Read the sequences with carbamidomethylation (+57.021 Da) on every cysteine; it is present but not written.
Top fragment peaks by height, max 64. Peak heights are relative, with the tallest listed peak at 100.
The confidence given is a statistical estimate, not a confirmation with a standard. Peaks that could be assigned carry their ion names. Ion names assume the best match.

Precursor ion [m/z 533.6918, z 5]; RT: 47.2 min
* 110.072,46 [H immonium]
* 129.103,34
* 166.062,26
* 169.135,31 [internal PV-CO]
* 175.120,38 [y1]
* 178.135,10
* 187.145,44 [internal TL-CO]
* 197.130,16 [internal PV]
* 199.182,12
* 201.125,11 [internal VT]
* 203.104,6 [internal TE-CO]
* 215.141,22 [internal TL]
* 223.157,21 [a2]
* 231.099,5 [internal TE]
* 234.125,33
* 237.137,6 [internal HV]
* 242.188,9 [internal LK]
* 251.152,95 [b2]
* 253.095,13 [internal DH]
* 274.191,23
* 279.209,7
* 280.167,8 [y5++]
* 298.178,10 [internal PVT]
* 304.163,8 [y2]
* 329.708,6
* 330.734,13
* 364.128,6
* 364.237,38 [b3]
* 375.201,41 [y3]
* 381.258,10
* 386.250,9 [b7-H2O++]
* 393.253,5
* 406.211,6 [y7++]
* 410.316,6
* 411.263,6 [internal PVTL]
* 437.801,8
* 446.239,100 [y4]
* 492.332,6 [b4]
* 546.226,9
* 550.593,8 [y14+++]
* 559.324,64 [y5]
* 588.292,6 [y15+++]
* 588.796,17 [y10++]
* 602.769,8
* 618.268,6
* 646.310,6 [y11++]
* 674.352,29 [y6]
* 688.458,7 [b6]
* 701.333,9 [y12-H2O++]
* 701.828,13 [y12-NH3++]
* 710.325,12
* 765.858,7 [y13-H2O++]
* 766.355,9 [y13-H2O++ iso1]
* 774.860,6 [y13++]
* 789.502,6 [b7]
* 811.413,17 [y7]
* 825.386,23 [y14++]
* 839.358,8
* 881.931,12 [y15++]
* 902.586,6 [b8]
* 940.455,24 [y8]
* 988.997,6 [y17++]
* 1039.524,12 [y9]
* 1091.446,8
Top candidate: IHLKPVTLLTEQDHVEHN[Deamidated]LAAER
Match probability: 99%
PTMs: deamidation on N18
Formula: C117H190N34O37
Explained intensity: 78%
Bonds covered: 19 of 22
Protein: Acetyl-coenzyme A thioesterase (ACOT12, Q8WYK0)
Location: 121-143
Residues the ladder does not order: I1-H2, P5-V6, E11-Q12

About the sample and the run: This one is from Homo sapiens. The digestion used trypsin. Fragmentation by HCD.